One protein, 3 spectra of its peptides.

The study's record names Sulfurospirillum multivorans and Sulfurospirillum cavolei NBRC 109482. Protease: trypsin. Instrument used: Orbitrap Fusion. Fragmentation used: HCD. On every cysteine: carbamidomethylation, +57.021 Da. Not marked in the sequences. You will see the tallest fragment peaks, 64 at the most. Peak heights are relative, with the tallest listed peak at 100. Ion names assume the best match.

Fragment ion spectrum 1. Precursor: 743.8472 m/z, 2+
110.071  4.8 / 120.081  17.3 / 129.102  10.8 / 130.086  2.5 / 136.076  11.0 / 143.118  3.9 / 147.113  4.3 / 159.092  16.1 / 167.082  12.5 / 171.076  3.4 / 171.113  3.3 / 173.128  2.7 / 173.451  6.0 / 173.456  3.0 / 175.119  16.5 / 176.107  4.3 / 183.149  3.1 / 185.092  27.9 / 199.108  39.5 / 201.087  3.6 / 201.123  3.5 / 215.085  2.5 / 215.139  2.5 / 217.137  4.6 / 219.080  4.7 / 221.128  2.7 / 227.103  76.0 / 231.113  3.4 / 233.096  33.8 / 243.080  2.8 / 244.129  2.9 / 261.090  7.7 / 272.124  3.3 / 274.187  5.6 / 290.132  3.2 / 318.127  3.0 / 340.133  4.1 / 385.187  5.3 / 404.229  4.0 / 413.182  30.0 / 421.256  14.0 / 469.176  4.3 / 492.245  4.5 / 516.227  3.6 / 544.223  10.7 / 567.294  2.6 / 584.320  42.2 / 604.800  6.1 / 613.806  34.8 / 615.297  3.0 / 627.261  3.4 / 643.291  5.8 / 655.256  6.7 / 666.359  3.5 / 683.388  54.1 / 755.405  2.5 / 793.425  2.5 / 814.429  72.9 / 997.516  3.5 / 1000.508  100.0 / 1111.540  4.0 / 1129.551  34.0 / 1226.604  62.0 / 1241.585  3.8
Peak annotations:
m/z 120.081: immonium F
m/z 136.076: immonium Y
m/z 159.092: immonium W
m/z 175.119: y1
m/z 199.108: int. PE-28
m/z 227.103: int. PE
m/z 233.096: a2
m/z 243.080: b2-18
m/z 261.090: b2
m/z 274.187: y2
m/z 290.132: int. WM-28
m/z 318.127: int. WM
m/z 340.133: b3-18
m/z 404.229: y3-17
m/z 413.182: int. PEW
m/z 421.256: y3
m/z 469.176: b4-18
m/z 492.245: y7-17^2+
m/z 544.223: int. MPEW
m/z 567.294: y4-17
m/z 584.320: y4
m/z 604.800: y9-18^2+
m/z 613.806: y9^2+
m/z 643.291: int. PEWMV
m/z 655.256: b5-18
m/z 666.359: y5-17
m/z 683.388: y5
m/z 814.429: y6
m/z 1000.508: y7
m/z 1111.540: y8-18
m/z 1129.551: y8
m/z 1226.604: y9
Putative peptide: EMPEWMVYFVR
Confidence: very strong, 99%
Other contenders: none found

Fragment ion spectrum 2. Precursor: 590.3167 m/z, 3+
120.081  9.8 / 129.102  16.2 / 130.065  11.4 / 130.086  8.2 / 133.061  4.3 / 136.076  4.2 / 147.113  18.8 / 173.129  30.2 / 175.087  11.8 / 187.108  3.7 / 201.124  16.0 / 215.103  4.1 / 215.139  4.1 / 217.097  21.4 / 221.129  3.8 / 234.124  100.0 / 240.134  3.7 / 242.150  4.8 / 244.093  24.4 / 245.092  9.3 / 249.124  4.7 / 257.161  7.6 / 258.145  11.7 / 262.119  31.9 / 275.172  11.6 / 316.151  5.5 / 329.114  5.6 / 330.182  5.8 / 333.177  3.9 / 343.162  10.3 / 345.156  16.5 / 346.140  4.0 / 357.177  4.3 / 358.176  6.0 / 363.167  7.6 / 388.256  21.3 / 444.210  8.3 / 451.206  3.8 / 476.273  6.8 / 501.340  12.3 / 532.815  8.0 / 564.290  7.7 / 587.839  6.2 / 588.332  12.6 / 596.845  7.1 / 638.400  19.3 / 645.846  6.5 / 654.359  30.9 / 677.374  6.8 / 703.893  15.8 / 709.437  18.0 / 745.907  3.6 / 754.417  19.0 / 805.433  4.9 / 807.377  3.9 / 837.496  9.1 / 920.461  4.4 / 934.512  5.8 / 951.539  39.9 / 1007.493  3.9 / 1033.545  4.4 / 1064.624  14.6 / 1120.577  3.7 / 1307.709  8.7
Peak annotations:
m/z 120.081: immonium F
m/z 129.102: y1-18
m/z 130.086: y1-17
m/z 147.113: y1
m/z 173.129: int. TV-28
m/z 187.108: int. VD-28
m/z 201.124: int. TV
m/z 215.103: int. VD
m/z 221.129: int. FT-28
m/z 234.124: a2
m/z 242.150: int. QI
m/z 244.093: int. DQ
m/z 245.092: b2-17
m/z 249.124: int. FT
m/z 257.161: y2-18
m/z 258.145: y2-17
m/z 262.119: b2
m/z 275.172: y2
m/z 316.151: int. TVD
m/z 343.162: int. VDQ
m/z 345.156: b3-18
m/z 346.140: b3-17
m/z 357.177: int. DQI
m/z 363.167: b3
m/z 388.256: y3
m/z 444.210: int. TVDQ
m/z 451.206: int. NQAH
m/z 476.273: y8^2+
m/z 501.340: y4
m/z 532.815: y9^2+
m/z 588.332: y10-17^2+
m/z 596.845: y10^2+
m/z 638.400: y5
m/z 645.846: y11-17^2+
m/z 654.359: y11^2+
m/z 703.893: y12^2+
m/z 709.437: y6
m/z 745.907: y13-17^2+
m/z 754.417: y13^2+
m/z 837.496: y7
m/z 934.512: y8-17
m/z 951.539: y8
m/z 1064.624: y9
m/z 1307.709: y11
Putative peptide: NFTVDQINQAHILQK
Confidence: very strong, 99%
Other contenders: none found

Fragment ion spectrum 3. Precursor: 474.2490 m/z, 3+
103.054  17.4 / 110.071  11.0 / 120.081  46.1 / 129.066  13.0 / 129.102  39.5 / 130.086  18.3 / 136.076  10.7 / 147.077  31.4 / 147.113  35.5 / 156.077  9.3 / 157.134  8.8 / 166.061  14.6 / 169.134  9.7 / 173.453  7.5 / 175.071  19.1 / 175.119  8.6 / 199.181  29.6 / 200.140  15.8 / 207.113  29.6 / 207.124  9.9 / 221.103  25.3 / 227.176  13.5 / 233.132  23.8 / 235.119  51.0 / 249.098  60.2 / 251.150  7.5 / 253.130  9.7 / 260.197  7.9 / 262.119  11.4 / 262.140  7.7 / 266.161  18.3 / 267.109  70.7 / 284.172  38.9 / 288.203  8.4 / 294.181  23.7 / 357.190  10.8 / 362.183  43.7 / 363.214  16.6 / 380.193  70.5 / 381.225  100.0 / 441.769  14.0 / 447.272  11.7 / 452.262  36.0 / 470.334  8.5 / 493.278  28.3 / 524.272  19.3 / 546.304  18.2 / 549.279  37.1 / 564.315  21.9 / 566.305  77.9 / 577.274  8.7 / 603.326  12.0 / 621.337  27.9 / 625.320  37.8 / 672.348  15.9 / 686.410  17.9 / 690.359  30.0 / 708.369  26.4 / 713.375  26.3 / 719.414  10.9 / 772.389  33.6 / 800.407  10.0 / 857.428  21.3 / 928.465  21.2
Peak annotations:
m/z 110.071: immonium H
m/z 120.081: immonium F
m/z 129.066: int. AG
m/z 129.102: y1-18
m/z 130.086: y1-17
m/z 147.113: y1
m/z 199.181: int. LL-28
m/z 207.124: int. PH-28
m/z 227.176: int. LL
m/z 235.119: int. PH
m/z 249.098: b2-18
m/z 251.150: int. HL
m/z 262.119: int. FN
m/z 266.161: y2-18
m/z 267.109: b2
m/z 284.172: y2
m/z 357.190: y6^2+
m/z 362.183: b3-18
m/z 363.214: y3-18
m/z 380.193: b3
m/z 381.225: y3
m/z 452.262: y4
m/z 493.278: b4
m/z 546.304: b5-18
m/z 549.279: y5-17
m/z 564.315: b5
m/z 566.305: y5
m/z 603.326: b6-18
m/z 621.337: b6
m/z 690.359: b7-18
m/z 708.369: b7
m/z 713.375: y6
m/z 800.407: y7
m/z 857.428: y8
m/z 928.465: y9
Putative peptide: EHLLAGSFNAPHK
Confidence: very strong, 99%
Other contenders: none found

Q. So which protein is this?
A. DsbA family protein (SMUL_1903, A0AA86DYF3, Sulfurospirillum multivorans).

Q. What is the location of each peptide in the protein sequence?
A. EMPEWMVYFVR (58-68), EHLLAGSFNAPHK (123-135), NFTVDQINQAHILQK (228-242).

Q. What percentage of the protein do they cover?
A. They cover 14% of the protein, 39 of its 282 residues.